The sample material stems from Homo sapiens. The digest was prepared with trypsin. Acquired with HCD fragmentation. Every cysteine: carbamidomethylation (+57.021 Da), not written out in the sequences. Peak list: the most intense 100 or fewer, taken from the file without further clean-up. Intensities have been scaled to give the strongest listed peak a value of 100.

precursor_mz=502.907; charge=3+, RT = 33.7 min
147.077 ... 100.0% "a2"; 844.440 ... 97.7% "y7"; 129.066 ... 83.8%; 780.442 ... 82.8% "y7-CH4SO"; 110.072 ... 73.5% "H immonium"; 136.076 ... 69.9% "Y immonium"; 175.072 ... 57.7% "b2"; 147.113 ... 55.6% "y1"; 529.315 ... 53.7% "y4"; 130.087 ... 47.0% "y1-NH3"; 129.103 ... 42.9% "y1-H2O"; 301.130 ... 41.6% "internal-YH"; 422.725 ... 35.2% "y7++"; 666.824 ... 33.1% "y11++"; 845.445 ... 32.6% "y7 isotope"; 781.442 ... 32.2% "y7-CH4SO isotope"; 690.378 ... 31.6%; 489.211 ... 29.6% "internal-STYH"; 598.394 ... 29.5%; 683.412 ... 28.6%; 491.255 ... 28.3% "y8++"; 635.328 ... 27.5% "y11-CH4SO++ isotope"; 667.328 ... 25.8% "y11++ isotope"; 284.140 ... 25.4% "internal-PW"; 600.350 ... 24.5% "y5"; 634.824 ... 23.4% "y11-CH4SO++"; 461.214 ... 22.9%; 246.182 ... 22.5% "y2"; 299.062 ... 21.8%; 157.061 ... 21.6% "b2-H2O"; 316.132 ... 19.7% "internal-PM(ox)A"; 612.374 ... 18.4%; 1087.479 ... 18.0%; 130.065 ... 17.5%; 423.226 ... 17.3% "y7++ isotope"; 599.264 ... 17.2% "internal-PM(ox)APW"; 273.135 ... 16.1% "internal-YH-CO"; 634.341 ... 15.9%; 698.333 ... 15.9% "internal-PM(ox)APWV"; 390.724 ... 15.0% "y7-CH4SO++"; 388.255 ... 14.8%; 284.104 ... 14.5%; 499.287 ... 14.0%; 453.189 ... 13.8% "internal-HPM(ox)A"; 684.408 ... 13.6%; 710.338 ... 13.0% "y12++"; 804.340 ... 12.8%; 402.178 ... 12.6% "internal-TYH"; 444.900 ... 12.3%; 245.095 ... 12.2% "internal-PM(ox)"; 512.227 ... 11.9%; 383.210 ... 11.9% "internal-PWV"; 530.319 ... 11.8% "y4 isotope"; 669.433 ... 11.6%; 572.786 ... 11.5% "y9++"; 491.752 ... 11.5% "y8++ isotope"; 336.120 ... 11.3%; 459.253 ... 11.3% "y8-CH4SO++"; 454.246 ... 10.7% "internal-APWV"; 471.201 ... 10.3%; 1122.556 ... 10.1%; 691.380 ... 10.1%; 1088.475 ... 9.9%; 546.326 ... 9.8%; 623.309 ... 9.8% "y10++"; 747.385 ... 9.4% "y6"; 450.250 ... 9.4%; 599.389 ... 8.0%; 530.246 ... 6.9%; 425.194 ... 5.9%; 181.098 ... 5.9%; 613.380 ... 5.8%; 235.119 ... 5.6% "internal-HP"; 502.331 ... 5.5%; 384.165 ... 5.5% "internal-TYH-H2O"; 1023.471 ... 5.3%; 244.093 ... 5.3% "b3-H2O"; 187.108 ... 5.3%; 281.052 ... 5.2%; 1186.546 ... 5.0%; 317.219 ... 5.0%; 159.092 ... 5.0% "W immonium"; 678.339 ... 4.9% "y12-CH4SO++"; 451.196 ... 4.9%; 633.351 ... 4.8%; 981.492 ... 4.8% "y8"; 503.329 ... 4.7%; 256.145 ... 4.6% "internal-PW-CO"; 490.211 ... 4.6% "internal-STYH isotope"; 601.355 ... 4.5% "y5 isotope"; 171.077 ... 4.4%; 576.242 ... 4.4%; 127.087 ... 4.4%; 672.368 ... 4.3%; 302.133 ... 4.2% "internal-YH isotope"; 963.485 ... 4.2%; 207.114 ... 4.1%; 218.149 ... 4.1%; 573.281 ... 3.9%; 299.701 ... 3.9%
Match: SSSTYHPM(ox)APWVK [firm, 99%]
Calculated monoisotopic mass: 1505.6973 Da
Matched intensity: 70%
Organism: Homo sapiens